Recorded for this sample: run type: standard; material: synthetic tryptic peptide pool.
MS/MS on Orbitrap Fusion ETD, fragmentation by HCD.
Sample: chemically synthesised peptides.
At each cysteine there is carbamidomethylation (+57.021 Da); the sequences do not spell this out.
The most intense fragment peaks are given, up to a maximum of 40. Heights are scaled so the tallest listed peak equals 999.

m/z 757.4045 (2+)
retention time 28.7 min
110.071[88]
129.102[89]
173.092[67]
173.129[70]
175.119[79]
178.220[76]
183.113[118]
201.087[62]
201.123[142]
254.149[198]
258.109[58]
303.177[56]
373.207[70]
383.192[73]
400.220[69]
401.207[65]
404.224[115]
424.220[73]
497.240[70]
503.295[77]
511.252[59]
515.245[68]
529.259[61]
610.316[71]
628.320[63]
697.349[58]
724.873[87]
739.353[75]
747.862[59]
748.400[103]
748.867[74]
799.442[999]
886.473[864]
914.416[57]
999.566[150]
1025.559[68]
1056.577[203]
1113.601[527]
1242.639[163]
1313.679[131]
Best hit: VTAEGGLSPAQVTGAR
Match confidence: high, 99%
Also possible: none found
Chemical formula: C63H108N20O23
Theoretical neutral mass: 1512.7896 Da
Error: +3.2 ppm
Matched intensity: 84%
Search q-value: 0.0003
Measured neutral mass: 1512.794 Da
Ions assigned: 175.119 y1, 303.177 y3, 404.224 y4, 503.295 y5, 799.442 y8, 400.220 y8(2+), 886.473 y9, 999.566 y10, 1056.577 y11, 1113.601 y12, 1242.639 y13, 1313.679 y14, 201.123 b2, 401.207 b4, 515.245 b6, 183.113 b2-H2O, 254.149 b3-H2O, 383.192 b4-H2O, 497.240 b6-H2O, 610.316 b7-H2O, 697.349 b8-H2O, 173.129 a2, 373.207 a4, 748.400 prec-H2O(2+), 173.092 int TA, 201.087 int AE, 258.109 int AEG